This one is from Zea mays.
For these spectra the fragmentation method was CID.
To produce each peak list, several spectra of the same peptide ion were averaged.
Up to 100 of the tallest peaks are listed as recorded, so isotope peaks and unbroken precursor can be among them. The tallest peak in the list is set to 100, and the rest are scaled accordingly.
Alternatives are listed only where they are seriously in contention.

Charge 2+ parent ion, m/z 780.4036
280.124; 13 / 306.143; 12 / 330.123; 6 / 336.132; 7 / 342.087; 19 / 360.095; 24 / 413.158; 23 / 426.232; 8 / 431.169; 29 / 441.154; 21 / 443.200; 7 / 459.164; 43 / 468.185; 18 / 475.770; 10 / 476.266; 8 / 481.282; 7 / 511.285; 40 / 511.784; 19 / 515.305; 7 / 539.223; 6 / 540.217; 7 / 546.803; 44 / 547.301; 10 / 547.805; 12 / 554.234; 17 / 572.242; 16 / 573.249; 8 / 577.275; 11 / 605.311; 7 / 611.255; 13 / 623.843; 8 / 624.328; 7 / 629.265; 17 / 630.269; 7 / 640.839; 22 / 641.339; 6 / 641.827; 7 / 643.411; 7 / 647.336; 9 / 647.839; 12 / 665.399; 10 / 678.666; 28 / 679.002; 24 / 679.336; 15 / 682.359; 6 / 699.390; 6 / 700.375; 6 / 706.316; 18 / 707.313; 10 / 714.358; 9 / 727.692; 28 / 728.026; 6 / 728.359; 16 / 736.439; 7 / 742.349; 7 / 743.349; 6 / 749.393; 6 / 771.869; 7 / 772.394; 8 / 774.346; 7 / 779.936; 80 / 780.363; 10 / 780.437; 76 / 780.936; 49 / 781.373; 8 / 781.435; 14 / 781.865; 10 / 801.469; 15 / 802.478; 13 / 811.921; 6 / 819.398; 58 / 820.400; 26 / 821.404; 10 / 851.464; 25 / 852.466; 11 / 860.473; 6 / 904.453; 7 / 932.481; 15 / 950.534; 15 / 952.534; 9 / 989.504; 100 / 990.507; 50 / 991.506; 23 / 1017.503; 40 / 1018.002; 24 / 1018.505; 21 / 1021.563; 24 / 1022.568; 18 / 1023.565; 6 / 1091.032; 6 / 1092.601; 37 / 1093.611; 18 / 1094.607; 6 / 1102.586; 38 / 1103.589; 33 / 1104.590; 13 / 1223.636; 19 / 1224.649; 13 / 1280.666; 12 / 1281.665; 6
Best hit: RPVGAIAADVAAMGFN
Certainty: 0.99
Competing matches: none found
Molecular formula: C68H110N20O20S; Backbone bonds with an ion: 10 of 15
Peak assignments: 280.124 y2, 336.132 internal MGF, 426.232 b9^2, 468.185 y4, 475.770 b10^2, 476.266 b10^2 isotope, 481.282 b5, 511.285 b11^2, 511.784 b11^2 isotope, 539.223 y5, 546.803 b12^2, 547.301 b12^2 isotope, 547.805 b12^2 2nd isotope, 640.839 b14^2, 641.339 b14^2 isotope, 665.399 b7, 714.358 b15^2, 736.439 b8, 771.869 precursor-17^2, 851.464 b9, 852.466 b9 isotope, 950.534 b10, 1021.563 b11, 1022.568 b11 isotope, 1023.565 b11 2nd isotope, 1092.601 b12, 1093.611 b12 isotope, 1094.607 b12 2nd isotope, 1223.636 b13, 1224.649 b13 isotope, 1280.666 b14, 1281.665 b14 isotope